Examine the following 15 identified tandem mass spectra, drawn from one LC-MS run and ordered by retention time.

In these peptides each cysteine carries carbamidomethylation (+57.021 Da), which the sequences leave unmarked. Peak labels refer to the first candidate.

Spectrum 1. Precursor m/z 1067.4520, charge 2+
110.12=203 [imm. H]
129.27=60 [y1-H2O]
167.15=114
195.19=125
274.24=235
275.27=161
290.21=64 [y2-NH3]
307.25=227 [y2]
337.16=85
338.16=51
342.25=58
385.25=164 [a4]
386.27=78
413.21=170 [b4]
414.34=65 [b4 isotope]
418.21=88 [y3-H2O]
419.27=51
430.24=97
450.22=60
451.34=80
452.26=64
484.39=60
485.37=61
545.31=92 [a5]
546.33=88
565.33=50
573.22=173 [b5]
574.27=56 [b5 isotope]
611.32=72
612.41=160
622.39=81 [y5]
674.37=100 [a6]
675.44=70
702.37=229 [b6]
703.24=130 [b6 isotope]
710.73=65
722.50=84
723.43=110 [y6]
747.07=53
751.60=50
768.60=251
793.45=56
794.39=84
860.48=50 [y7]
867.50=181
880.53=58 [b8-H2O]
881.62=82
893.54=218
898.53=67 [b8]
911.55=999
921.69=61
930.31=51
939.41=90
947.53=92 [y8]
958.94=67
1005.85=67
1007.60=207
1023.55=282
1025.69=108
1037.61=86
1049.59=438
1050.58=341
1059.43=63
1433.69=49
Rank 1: AFGHCEPVSSDSHTSVECK, very high

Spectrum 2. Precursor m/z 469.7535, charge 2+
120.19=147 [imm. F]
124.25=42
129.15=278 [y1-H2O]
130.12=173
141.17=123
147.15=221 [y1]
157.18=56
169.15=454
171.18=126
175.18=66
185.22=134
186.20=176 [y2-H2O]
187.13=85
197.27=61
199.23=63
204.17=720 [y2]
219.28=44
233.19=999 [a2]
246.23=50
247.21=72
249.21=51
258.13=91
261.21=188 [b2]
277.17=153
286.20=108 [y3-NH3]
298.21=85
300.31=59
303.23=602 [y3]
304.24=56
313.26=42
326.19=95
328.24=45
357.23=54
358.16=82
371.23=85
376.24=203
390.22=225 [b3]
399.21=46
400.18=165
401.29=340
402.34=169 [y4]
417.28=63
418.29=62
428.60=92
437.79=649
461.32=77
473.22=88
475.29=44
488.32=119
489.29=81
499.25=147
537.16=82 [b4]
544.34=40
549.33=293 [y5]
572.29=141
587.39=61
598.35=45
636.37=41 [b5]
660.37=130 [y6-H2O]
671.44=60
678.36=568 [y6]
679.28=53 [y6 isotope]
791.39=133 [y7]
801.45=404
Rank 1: M[Oxidation]IEFVVGK, very high

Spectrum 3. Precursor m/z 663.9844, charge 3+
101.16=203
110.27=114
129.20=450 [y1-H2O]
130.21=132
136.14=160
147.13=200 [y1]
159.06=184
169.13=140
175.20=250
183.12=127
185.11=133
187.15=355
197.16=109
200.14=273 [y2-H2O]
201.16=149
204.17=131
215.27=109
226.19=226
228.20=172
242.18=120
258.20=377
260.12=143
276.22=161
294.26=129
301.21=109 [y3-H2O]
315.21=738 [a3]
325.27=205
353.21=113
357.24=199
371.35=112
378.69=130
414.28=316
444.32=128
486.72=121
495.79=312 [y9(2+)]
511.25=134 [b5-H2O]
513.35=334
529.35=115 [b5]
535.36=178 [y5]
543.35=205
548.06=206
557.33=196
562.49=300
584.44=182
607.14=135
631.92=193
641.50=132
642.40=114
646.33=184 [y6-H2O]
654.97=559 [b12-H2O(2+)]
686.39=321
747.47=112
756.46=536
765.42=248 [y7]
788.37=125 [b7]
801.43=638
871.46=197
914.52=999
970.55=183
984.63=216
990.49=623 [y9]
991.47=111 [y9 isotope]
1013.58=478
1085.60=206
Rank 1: EVNGEMQVIPQTETDTAK, high

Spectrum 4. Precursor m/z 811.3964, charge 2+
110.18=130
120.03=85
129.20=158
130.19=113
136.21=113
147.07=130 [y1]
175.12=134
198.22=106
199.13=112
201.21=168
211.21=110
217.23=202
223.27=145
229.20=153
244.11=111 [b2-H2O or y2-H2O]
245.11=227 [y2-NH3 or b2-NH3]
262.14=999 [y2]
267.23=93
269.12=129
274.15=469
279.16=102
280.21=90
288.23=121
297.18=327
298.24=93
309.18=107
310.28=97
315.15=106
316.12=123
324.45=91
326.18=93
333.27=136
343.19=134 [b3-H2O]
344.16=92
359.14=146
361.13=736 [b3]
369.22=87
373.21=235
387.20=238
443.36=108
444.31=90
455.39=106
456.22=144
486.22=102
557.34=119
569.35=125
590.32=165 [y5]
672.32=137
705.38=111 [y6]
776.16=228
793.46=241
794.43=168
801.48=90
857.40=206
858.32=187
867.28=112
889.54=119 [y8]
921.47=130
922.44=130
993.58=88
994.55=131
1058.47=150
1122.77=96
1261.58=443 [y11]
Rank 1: M[Oxidation]NVPFQLADNTLDK, very high

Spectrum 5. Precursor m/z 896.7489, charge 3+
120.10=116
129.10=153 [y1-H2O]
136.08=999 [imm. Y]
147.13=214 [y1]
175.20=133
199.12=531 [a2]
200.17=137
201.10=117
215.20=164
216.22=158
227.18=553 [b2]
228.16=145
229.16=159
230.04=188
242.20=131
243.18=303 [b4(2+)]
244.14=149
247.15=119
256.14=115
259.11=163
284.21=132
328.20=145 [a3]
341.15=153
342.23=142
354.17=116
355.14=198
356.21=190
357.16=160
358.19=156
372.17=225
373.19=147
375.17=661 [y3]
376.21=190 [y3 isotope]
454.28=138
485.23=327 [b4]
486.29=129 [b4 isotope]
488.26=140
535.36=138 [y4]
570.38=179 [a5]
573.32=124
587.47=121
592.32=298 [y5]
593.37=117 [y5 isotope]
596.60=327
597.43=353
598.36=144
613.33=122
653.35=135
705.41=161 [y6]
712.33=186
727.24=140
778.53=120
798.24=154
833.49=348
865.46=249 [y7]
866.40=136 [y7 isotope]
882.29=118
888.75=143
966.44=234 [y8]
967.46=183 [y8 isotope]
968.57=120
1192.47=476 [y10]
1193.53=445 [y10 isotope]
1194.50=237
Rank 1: LLEEIQTQYTNYPETCLGCPMK, very high

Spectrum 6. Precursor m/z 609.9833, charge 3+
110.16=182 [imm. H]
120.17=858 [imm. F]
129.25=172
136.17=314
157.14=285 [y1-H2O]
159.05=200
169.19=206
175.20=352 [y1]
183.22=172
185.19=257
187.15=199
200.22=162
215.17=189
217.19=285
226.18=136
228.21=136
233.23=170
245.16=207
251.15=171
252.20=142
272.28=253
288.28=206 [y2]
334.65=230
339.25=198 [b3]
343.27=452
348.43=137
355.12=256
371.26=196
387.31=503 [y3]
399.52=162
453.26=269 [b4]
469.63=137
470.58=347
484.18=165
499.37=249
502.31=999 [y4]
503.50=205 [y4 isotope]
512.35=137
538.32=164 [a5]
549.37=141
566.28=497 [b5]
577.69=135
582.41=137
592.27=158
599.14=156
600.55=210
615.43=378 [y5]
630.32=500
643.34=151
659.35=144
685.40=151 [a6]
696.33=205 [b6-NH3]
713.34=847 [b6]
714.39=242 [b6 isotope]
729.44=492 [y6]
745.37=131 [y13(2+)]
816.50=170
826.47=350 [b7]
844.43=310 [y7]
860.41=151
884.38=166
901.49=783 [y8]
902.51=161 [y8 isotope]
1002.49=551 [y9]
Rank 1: NSHNLFLTGDNLDVLR, very high

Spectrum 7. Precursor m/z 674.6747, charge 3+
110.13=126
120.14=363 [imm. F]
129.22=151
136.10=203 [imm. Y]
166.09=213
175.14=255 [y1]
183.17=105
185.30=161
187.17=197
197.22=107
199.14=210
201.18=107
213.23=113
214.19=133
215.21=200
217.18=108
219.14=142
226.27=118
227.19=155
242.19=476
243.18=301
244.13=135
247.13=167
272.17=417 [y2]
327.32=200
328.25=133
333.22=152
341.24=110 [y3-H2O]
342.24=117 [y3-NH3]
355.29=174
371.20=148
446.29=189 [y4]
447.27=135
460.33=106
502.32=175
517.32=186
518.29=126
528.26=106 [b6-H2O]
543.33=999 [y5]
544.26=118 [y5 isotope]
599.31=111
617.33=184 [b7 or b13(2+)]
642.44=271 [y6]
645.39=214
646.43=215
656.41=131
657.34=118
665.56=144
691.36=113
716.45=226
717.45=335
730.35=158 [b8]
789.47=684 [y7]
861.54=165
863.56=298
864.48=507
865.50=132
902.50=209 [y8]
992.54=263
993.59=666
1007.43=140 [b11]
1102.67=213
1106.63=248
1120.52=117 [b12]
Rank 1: AACDAGAIYGGLIFVPSSPR, very high

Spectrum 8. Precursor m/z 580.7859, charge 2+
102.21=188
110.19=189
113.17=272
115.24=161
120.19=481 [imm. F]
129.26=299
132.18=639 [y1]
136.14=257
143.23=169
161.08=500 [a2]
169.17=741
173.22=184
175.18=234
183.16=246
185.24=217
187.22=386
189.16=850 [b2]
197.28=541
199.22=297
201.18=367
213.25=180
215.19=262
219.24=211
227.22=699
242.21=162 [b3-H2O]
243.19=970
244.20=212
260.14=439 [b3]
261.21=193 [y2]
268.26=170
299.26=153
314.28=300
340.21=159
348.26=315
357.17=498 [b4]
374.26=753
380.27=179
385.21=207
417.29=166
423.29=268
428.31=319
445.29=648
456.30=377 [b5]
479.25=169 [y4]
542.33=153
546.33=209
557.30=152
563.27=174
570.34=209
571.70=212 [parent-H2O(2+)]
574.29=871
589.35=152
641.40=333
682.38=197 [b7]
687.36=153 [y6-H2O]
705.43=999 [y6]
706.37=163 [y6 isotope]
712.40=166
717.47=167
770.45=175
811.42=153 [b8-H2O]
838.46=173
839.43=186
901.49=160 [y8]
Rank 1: GMAPVPEFAEL, very high

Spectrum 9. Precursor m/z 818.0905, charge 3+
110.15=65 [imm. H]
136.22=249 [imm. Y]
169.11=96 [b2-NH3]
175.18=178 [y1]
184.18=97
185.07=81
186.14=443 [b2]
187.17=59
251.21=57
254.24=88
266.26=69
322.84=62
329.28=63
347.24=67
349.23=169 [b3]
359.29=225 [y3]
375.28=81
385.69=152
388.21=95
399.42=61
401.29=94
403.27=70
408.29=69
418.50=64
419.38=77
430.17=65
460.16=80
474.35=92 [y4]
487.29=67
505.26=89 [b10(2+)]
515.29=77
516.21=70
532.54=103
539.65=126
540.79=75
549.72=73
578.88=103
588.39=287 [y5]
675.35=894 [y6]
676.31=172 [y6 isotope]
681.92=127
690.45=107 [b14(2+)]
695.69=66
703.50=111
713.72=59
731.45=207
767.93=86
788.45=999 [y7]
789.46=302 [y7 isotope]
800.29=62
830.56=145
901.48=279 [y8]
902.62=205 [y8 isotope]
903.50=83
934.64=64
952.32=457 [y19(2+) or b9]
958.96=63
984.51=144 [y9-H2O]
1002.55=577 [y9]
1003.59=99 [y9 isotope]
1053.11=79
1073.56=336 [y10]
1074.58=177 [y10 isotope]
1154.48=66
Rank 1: ANYSNPPAHGASIVATILSNDALR, very high

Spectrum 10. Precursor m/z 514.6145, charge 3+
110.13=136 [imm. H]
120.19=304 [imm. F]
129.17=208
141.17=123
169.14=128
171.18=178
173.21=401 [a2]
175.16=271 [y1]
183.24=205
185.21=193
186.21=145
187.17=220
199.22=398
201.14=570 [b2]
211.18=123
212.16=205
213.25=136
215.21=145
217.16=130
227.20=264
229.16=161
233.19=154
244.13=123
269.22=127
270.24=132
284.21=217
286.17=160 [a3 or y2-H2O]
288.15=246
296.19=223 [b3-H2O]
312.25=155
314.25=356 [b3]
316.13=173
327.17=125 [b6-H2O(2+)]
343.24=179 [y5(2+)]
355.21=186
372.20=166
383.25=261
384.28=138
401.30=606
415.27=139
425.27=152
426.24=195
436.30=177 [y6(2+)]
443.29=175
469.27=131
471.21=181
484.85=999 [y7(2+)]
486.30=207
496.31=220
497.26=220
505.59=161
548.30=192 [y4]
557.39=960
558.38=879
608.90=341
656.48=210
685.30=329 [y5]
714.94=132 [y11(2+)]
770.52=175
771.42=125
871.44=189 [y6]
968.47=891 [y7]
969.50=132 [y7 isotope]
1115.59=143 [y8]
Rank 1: ISLLFPWHMLER, very high

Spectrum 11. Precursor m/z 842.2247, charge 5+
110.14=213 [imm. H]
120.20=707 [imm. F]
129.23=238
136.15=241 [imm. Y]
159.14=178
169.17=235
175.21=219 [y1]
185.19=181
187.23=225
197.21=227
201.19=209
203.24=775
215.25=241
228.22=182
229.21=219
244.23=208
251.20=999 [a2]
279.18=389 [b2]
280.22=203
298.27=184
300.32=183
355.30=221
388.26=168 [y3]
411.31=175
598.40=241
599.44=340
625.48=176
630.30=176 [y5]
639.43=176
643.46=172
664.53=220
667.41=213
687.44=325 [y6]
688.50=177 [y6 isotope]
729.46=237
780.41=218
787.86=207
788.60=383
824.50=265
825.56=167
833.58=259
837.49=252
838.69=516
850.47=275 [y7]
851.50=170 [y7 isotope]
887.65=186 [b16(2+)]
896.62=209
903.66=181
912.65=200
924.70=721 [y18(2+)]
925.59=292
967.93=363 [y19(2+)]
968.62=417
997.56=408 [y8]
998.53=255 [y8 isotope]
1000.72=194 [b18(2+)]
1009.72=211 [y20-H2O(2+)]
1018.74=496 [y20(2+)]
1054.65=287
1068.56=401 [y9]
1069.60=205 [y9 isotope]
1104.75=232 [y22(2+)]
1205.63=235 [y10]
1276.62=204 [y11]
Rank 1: FMAQM[Oxidation]LTHISGDKPVTILTATSGDTGAAVAHAFYGLENVR, high

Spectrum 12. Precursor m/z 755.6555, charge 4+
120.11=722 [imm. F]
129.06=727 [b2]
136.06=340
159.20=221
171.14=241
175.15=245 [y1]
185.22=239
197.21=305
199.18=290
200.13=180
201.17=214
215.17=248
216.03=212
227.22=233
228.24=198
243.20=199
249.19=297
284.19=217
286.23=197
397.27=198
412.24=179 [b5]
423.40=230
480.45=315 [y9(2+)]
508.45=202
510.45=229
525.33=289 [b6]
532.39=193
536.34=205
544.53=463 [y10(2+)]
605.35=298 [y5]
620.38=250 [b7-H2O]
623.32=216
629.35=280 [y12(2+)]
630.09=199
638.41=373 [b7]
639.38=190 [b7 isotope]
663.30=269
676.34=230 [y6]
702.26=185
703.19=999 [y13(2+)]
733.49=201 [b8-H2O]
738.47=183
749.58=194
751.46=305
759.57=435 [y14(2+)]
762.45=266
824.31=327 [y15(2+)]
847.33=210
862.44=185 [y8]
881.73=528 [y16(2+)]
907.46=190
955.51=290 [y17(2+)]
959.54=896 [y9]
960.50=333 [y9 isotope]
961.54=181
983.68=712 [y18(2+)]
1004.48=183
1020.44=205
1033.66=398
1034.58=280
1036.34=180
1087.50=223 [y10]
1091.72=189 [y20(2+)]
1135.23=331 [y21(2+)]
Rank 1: GASPVLLISDTGFDELFGLKPSVATESLR, very high

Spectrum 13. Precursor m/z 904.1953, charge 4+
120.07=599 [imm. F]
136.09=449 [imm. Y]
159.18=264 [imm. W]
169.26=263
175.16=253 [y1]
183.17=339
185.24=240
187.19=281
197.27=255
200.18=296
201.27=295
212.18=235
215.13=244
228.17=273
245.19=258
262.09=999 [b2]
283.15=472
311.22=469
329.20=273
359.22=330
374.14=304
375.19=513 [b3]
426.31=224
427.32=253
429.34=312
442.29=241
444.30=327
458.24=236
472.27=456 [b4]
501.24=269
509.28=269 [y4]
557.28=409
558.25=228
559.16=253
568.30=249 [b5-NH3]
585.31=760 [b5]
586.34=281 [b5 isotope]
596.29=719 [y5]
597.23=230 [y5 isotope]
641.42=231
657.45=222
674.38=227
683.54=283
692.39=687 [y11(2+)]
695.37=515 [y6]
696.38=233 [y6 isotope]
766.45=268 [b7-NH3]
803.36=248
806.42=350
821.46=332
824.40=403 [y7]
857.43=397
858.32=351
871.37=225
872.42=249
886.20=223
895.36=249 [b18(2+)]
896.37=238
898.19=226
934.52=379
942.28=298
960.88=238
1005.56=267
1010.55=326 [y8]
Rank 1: FNLPIPTATGGATQSGYLTLNLPEM[Oxidation]WEVSGYNR, high

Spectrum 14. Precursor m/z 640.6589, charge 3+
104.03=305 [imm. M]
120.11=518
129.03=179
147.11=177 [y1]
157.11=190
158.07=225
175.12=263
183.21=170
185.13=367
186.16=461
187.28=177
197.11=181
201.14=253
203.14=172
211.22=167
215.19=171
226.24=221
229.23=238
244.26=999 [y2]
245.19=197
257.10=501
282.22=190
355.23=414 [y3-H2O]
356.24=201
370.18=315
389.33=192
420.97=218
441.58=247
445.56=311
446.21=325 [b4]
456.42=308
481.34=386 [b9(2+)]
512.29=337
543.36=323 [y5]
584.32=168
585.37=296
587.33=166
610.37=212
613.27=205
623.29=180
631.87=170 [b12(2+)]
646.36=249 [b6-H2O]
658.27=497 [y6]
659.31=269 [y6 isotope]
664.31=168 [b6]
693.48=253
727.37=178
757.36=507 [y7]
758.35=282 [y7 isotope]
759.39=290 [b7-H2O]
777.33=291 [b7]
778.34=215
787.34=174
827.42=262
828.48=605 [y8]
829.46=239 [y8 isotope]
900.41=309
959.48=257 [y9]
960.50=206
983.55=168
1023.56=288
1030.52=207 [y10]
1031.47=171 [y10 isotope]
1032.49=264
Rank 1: CLTAMSLLAMAVDGLEPK, very high

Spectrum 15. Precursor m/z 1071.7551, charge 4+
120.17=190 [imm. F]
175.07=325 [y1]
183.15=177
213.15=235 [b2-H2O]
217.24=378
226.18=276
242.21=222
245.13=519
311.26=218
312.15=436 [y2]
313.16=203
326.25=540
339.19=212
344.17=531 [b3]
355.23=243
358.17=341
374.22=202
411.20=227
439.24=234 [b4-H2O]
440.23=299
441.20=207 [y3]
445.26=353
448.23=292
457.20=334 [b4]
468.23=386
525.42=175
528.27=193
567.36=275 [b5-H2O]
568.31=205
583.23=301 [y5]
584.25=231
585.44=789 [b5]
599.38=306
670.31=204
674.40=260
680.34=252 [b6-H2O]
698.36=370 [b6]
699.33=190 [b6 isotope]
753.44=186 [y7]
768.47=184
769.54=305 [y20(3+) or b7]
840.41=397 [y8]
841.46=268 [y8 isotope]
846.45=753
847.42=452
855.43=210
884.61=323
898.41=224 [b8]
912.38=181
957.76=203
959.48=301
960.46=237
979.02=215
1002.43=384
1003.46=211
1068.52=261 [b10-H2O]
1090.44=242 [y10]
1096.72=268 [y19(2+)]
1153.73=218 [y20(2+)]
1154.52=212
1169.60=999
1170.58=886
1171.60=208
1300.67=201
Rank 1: ETLLQIAESTPFILTSSFNGDM[Oxidation]DEDLYM[Oxidation]HLSGLAAEHR, high

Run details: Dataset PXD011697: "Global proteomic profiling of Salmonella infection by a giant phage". Origin (species): Salmonella phage SPN3US. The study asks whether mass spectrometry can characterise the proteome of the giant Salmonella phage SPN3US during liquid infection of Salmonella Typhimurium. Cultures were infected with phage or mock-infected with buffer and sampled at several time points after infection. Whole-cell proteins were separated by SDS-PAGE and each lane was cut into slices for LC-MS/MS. Recorded for this sample: material: cells; medium: M9CA medium with glucose. Digestion enzyme: trypsin. The experiment used Orbitrap Fusion Lumos as its mass spectrometer. Low-resolution MS/MS; allow 0.5 m/z on fragment masses.